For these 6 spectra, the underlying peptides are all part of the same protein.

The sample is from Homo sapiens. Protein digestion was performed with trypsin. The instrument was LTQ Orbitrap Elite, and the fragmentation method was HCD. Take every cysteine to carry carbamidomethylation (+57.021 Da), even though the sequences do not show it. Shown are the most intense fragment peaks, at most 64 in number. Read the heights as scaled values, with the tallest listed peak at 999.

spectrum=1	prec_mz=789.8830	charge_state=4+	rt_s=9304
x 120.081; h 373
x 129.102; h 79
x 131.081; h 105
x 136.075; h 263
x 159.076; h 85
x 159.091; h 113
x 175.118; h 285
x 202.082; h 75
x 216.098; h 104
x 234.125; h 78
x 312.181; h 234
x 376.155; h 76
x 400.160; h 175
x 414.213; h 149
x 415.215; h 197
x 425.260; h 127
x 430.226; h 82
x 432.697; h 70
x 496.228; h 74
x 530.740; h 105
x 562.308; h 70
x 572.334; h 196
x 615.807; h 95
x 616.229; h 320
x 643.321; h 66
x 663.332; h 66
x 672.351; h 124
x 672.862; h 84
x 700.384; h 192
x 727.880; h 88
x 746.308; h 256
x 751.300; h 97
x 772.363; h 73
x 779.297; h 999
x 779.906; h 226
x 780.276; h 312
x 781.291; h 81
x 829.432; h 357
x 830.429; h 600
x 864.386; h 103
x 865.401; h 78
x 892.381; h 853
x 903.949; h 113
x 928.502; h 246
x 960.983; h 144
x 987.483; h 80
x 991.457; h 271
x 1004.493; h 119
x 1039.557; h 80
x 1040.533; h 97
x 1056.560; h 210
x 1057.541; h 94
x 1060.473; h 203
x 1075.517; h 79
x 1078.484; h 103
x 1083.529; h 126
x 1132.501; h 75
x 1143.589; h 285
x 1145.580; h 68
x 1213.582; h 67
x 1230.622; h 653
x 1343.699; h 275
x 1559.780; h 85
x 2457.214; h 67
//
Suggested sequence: DFHSEYIVSASNFTSQLSSQVEQFLHR (confidence 99%)
Explained peaks: b6 = 779.297; b7 = 892.381; y10 = 1230.622; y14++ = 830.429; immonium F = 120.081; y6 = 829.432; b5 = 616.229; y1 = 175.118; y9 = 1143.589; y11 = 1343.699; b8 = 991.457; immonium Y = 136.075; y7 = 928.502; y2 = 312.181; y13++ = 779.906; y8 = 1056.560; b9-H2O = 1060.473; y6++ = 415.215; y4 = 572.334; y5 = 700.384; b3 = 400.160; y16++ = 960.983; y3 = 425.260; y19++ = 1083.529; y11++ = 672.351; y17++ = 1004.493; y15++ = 903.949; internal SA-CO = 131.081; b9-H2O++ = 530.740; internal SQ = 216.098; b9 = 1078.484; a7 = 864.386; a6 = 751.300; y10++ = 615.807; y12-NH3++ = 727.880; internal SA = 159.076; internal TSQL = 430.226; internal SN = 202.082; b8++ = 496.228; y10-NH3 = 1213.582

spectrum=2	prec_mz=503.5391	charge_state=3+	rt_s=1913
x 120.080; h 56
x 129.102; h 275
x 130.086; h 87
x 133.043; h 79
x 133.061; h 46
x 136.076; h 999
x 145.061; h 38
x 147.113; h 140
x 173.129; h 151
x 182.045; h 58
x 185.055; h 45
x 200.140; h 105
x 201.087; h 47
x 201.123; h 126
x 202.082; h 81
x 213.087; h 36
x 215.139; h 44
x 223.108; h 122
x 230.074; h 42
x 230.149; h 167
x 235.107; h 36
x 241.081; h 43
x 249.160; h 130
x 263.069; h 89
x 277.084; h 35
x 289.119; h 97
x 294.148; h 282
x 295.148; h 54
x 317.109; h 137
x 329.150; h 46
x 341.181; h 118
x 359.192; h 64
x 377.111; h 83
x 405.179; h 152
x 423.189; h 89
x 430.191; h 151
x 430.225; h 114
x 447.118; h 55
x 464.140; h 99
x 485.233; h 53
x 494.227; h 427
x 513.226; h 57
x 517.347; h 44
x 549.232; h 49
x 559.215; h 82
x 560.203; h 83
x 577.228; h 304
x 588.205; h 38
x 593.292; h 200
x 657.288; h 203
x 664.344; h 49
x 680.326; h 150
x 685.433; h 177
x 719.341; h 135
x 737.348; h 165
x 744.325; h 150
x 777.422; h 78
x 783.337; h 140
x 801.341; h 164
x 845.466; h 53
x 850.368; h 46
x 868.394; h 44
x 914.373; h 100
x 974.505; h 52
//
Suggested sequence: LSNDM(ox)MGSYAEM(ox)K (confidence 99%)
Explained peaks: immonium Y = 136.076; y4 = 494.227; b5 = 577.228; y2 = 294.148; y1-H2O = 129.102; y5 = 657.288; y5-CH4SO = 593.292; y2-CH4SO = 230.149; y7-CH4SO = 737.348; y7 = 801.341; y3-H2O = 405.179; b4 = 430.191; a2 = 173.129; y6-CH4SO = 680.326; y6 = 744.325; y7-H2O = 783.337; y1 = 147.113; internal SND = 317.109; b2 = 201.123; y8-H2O = 914.373; internal DM(ox) = 263.069; y3 = 423.189; y1-NH3 = 130.086; b5-NH3 = 560.203; internal NDM(ox) = 377.111; b5-H2O = 559.215; internal SN = 202.082; y3-CH4SO = 359.192; b5-CH4SO = 513.226; a5 = 549.232; internal AE = 201.087; y5++ = 329.150; internal GS = 145.061; internal YA = 235.107; internal EM(ox) = 277.084

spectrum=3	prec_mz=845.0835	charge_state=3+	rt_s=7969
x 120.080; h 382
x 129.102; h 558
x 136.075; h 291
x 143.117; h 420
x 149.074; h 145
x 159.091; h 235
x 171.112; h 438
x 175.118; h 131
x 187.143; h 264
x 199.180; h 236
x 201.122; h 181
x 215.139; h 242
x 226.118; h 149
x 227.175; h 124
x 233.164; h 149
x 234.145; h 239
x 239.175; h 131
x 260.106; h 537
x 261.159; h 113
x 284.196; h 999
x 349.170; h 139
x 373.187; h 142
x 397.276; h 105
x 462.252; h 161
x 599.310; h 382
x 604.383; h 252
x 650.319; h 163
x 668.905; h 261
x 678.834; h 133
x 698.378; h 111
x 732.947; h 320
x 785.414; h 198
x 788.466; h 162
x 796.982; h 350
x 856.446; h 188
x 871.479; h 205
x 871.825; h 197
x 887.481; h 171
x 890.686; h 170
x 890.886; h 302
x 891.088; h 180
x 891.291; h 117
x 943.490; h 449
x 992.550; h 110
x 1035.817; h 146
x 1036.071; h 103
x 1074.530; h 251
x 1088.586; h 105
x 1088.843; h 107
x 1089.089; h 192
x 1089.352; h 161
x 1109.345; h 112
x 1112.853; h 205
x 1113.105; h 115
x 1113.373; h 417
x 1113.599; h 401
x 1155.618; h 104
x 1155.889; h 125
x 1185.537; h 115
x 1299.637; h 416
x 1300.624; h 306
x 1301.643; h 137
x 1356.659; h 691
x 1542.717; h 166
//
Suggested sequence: GLLIFDASSSWGPQMSASVHLDSK (confidence 99%)
Explained peaks: b3 = 284.196; y13 = 1356.659; y1-H2O = 129.102; internal QM = 260.106; y9 = 943.490; b2 = 171.112; a2 = 143.117; y12 = 1299.637; immonium F = 120.080; y5 = 599.310; y10 = 1074.530; y2 = 234.145; internal LL-CO = 199.180; immonium W = 159.091; y7 = 785.414; y8 = 856.446; y14 = 1542.717; y12++ = 650.319; y4 = 462.252; internal PQ = 226.118; internal IF-CO = 233.164; y3 = 349.170; y13++ = 678.834; internal LL = 227.175; y11-NH3 = 1185.537; internal IF = 261.159; y6 = 698.378; b4 = 397.276

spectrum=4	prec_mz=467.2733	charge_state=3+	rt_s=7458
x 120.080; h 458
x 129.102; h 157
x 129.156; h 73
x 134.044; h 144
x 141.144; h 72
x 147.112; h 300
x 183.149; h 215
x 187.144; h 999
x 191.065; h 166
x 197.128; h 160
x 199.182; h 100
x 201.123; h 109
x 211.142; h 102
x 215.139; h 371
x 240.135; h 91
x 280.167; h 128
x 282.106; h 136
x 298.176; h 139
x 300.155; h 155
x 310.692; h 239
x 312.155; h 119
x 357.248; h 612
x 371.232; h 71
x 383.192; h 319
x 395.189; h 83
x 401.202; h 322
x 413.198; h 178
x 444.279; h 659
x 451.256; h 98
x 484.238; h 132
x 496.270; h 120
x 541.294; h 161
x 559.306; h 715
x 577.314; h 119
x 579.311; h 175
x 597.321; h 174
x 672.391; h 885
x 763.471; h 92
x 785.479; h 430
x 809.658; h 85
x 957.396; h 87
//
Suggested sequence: TLADLTLLDSPIK (confidence 99%)
Explained peaks: a2 = 187.144; y6 = 672.391; y5 = 559.306; y4 = 444.279; y3 = 357.248; y7 = 785.479; b2 = 215.139; b4 = 401.202; b4-H2O = 383.192; y1 = 147.112; internal PI-CO = 183.149; b6-H2O = 597.321; y5-H2O = 541.294; b2-H2O = 197.128; y1-H2O = 129.102; internal LAD = 300.155; internal SPI = 298.176; internal SPI-H2O = 280.167; b5-H2O = 496.270; internal PI = 211.142

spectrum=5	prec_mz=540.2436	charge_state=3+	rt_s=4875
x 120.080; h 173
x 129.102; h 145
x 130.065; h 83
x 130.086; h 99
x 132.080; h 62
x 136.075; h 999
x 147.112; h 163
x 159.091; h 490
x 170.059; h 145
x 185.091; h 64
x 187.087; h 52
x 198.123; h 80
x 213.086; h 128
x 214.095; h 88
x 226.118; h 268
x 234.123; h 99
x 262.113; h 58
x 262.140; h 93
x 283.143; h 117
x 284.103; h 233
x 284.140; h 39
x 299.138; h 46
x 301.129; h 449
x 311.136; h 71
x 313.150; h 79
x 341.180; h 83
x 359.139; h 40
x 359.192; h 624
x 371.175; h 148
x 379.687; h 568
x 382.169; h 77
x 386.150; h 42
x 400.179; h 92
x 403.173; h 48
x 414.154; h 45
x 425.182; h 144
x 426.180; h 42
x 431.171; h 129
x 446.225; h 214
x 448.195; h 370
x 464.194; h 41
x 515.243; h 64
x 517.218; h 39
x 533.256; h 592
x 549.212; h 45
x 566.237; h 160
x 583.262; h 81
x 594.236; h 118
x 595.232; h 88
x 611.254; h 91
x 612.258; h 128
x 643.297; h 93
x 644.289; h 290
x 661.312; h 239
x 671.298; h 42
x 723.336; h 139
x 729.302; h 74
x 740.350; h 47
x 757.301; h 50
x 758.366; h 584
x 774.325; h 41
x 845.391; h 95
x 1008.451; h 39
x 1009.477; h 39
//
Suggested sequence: WNFYYSPQSSPDK (confidence 99%)
Explained peaks: immonium Y = 136.075; y3 = 359.192; y5 = 533.256; y7 = 758.366; y7++ = 379.687; immonium W = 159.091; b2 = 301.129; b3 = 448.195; y6-NH3 = 644.289; internal PQ = 226.118; y6 = 661.312; b2-NH3 = 284.103; y4 = 446.225; immonium F = 120.080; y1 = 147.112; y7-NH3++ = 371.175; y1-H2O = 129.102; internal NFY = 425.182; b3-NH3 = 431.171; internal PD = 213.086; internal PQSSPD = 612.258; b4-NH3 = 594.236; internal FY-CO = 283.143; y1-NH3 = 130.086; y8 = 845.391; y6-H2O = 643.297; y2 = 262.140; internal SPQS = 400.179; b4 = 611.254; y3-H2O = 341.180; a4 = 583.262; internal PQ-CO = 198.123; internal SPQ = 313.150; internal FY = 311.136; y5-H2O = 515.243; internal SP = 185.091; b5-NH3 = 757.301; y7-H2O = 740.350; b5 = 774.325; y9 = 1008.451

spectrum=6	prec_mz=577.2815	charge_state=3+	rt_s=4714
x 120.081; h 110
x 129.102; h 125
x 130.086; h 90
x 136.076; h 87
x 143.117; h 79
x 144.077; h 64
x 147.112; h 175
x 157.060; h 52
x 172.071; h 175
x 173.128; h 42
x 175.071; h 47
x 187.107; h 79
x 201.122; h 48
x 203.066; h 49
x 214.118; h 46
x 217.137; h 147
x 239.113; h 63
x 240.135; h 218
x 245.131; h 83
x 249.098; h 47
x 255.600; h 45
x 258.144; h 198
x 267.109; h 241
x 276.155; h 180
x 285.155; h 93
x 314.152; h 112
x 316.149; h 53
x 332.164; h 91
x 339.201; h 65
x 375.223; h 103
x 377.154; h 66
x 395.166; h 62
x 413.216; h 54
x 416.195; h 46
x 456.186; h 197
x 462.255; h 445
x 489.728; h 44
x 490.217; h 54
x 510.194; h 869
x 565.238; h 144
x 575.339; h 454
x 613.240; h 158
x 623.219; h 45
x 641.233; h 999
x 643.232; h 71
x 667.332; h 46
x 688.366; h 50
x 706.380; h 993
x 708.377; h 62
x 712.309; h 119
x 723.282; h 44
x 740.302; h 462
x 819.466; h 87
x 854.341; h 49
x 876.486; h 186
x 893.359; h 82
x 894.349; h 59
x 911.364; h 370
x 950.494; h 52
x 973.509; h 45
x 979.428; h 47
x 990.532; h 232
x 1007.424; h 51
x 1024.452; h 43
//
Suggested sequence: HEQDMVNGIMLSVEK (confidence 99%)
Explained peaks: b5 = 641.233; y6 = 706.380; b4 = 510.194; b6 = 740.302; y5 = 575.339; y4 = 462.255; b8 = 911.364; b2 = 267.109; y9 = 990.532; y2-H2O = 258.144; b8++ = 456.186; y8 = 876.486; y2 = 276.155; y1 = 147.112; internal NG = 172.071; a5 = 613.240; internal IM-CO = 217.137; y1-H2O = 129.102; a6 = 712.309; internal MLS-H2O = 314.152; y3 = 375.223; internal NGI = 285.155; internal MLS = 332.164; y1-NH3 = 130.086; y7 = 819.466; internal IM = 245.131; b8-H2O = 893.359; internal SV = 187.107; b3-H2O = 377.154; internal NG-CO = 144.077; a2 = 239.113; b3 = 395.166; b8-NH3 = 894.349; internal SVE = 316.149; b9-NH3 = 1007.424; y6-H2O = 688.366; b7 = 854.341; internal LS = 201.122; b2-H2O = 249.098; internal NGIM = 416.195; internal VN = 214.118; b4++ = 255.600; y9-NH3 = 973.509; b5-H2O = 623.219; b6-NH3 = 723.282; b9 = 1024.452; internal LS-CO = 173.128

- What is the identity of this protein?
  Apolipoprotein B-100 (APOB, P04114).